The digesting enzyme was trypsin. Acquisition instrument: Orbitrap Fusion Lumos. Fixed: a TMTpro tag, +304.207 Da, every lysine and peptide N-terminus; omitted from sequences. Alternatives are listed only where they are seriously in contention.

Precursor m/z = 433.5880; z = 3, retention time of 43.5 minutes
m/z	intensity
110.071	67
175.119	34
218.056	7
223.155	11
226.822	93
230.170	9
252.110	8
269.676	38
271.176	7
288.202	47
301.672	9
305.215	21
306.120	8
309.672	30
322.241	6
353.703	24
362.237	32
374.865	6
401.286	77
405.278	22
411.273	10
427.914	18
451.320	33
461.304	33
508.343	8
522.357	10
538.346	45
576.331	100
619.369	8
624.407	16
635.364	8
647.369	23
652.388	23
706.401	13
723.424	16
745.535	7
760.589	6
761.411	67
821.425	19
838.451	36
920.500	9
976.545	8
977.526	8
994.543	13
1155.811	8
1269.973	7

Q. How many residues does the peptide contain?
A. The peptide has 9 residues.

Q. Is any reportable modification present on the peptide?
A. Yes, it carries deamidation on N3.

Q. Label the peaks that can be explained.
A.
y1 +R: 175.119
y2 +I: 288.202
y3 +I: 401.286
y4 +H: 538.346
y4^2: 269.676
y5 +N: 652.388
y6 +A: 723.424
y7 +N[Deamidated]: 838.451
b1 +G: 362.237
b2 +V: 461.304
b3 +N[Deamidated]: 576.331
b4 +A: 647.369
b5 +N: 761.411
y2-NH3: 271.176
y5-NH3: 635.364
y6-NH3: 706.401
y6-NH3^2: 353.703
y7-NH3: 821.425
y8-NH3: 920.500
a4: 619.369
precursor-NH3^3: 427.914
internal NH: 252.110
imm. H: 110.071
cleaved tag: 305.215

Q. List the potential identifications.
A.
1. GVN[Deamidated]ANHIIR (99%)